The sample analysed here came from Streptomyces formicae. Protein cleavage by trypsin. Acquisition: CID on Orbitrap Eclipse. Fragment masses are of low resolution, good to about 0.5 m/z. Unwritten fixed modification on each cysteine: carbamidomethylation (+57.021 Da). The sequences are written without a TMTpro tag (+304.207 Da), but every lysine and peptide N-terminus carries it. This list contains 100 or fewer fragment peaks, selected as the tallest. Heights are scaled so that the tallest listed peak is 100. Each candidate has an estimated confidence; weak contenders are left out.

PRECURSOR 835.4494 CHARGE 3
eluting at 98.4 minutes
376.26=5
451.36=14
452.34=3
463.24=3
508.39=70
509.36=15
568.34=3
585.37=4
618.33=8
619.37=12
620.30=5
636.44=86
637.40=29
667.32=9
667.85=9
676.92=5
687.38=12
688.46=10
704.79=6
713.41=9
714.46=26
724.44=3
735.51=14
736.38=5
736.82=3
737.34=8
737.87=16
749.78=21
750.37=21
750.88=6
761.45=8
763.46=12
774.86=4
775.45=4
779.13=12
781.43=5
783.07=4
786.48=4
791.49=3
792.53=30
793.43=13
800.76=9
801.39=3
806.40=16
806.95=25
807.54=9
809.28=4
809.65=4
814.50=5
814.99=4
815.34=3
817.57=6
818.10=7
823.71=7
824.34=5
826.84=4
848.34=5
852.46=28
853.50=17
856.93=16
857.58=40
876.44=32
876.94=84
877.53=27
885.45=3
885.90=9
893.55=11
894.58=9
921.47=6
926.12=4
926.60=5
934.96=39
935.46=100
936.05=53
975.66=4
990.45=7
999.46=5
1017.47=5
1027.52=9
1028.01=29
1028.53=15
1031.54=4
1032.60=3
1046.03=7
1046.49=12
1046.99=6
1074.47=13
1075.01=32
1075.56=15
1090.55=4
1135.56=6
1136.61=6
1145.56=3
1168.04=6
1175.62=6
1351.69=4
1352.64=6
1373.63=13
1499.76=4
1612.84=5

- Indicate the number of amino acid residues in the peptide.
  Its length is 17 residues.

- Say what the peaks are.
  451.36 = y1 +K, 508.39 = y2 +G, 636.44 = y3 +Q, 735.51 = y4 +V, 792.53 = y5 +G, 893.55 = y6 +T, 376.26 = b1 +A, 463.24 = b2 +S, 852.46 = b5 +PYE, 1135.56 = b7 +PW, 1351.69 = b9 +SE, 749.78 = b10^2 +F, 806.40 = b11^2 +L, 856.93 = b12^2 +T, 885.90 = b13^2 +G, 935.46 = b14^2 +V, 1028.01 = b16^2 +QG, 619.37 = y3-NH3, 775.45 = y5-NH3, 667.32 = b9-H2O^2, 876.44 = b13-H2O^2, 452.34 = y1 iso1, 509.36 = y2 iso1, 620.30 = y3-NH3 iso1, 637.40 = y3 iso1, 736.38 = y4 iso1, 793.43 = y5 iso1, 853.50 = b5 iso1, 1136.61 = b7 iso1

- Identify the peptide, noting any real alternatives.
  1) ASPYEPWSEFLTGVQGK: firm

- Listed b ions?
  b1, b2, b5, b7, b9, b10, b11, b12, b13, b14 and b16.

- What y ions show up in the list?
  y1, y2, y3, y4, y5 and y6.

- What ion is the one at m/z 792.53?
  That peak, m/z 792.53, is y5: the last 5 residues (GVQGK), charge 1+.